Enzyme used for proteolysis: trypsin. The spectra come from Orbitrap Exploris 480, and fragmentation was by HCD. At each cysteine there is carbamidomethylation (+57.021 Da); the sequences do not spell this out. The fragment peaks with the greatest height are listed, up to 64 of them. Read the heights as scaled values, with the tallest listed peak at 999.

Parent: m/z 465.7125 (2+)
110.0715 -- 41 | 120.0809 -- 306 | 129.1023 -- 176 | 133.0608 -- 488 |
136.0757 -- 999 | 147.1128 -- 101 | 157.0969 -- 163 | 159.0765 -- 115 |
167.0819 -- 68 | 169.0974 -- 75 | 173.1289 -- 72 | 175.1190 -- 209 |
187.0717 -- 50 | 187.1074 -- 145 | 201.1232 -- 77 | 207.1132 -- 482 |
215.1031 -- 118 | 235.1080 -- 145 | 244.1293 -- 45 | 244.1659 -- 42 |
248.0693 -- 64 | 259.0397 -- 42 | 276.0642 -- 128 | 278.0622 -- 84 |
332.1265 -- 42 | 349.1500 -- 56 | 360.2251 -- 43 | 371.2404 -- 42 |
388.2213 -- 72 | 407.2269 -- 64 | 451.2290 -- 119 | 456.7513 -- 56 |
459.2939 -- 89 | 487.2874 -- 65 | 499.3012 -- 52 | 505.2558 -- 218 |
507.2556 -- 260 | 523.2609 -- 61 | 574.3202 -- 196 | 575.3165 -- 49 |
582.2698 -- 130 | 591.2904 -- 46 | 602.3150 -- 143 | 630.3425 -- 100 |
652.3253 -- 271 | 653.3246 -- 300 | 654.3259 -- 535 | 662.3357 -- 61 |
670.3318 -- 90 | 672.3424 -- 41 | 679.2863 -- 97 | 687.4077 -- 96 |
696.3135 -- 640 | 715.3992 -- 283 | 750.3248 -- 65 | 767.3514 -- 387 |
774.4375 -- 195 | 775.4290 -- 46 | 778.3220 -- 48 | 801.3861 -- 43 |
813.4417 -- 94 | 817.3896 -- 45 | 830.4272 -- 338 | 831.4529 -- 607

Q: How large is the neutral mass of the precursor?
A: In daltons, 929.410, from (m/z − 1.00728) × 2.

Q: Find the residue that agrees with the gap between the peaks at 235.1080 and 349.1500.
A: The residue matching the gap of 114.0420 is asparagine (N), residue mass 114.0429.

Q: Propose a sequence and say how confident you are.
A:
#1 YANMFER (prob. 99%)

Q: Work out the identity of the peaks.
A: 175.1190 = y(1), 451.2290 = y(3), 582.2698 = y(4), 696.3135 = y(5), 767.3514 = y(6), 235.1080 = b(2), 349.1500 = b(3), 679.2863 = y(5)-NH3, 750.3248 = y(6)-NH3, 332.1265 = b(3)-NH3, 207.1132 = a(2), 120.0809 = imm. F, 136.0757 = imm. Y

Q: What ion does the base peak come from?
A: Identity of m/z 136.0757: imm. Y - the immonium ion of tyrosine.

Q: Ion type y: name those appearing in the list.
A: y1, y3, y4, y5 and y6.